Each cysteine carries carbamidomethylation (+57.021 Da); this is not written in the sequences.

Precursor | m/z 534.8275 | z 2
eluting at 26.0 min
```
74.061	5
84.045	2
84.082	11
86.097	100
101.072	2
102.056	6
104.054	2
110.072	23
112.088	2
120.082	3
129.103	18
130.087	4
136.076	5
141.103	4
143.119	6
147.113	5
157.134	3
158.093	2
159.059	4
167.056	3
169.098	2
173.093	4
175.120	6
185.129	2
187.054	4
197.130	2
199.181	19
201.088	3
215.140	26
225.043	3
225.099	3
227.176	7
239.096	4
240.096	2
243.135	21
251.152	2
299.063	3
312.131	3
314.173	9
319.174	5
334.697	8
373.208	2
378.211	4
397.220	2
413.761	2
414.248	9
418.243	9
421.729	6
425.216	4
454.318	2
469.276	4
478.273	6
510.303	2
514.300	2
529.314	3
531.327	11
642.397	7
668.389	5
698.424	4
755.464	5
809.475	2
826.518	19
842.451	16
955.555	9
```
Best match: IEAIIRPEK
How sure: high
Other candidates: nothing close
PTMs: none | Chemical formula: C48H85N13O14 | Theoretical neutral mass: 1067.6339 Da | Error: +6.1 ppm | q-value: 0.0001 | Source protein: Regulatory protein P-II for glutamine synthetase (nrp, Q1PX08) | Measured neutral mass: 1067.640 Da
Ions assigned: 86.097 is Imm-L/I; 215.140 is a2; 243.135 is b2; 826.518 is y7; 199.181 is internal II-CO; 129.103 is y1-H2O; 84.082 is Imm-K-NH3; 955.555 is y8; 314.173 is b3; 227.176 is internal II; 642.397 is y5; 102.056 is Imm-E; 147.113 is y1; 173.093 is internal EA-CO; 469.276 is y8-H2O(2+); 130.087 is y1-NH3; 529.314 is y4; 157.134 is internal AI-CO; 201.088 is internal EA; 84.045 is Imm-E-H2O; 454.318 is internal AIIR; 373.208 is y3; 112.088 is Imm-R-NH3; 809.475 is y7-NH3; 413.761 is y7(2+); 185.129 is internal AI

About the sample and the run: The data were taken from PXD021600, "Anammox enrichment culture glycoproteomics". Species listed for the study: Candidatus Kuenenia stuttgartensis and Candidatus Brocadia sapporoensis. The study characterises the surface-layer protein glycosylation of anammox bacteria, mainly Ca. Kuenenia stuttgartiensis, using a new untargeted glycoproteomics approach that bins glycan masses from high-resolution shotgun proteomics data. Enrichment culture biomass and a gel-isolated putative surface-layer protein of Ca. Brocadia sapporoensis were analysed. Recorded for this sample: material: enrichment culture biomass. The peptides result from digestion with trypsin. The fragmentation method was HCD, and the measurements were made on Q Exactive.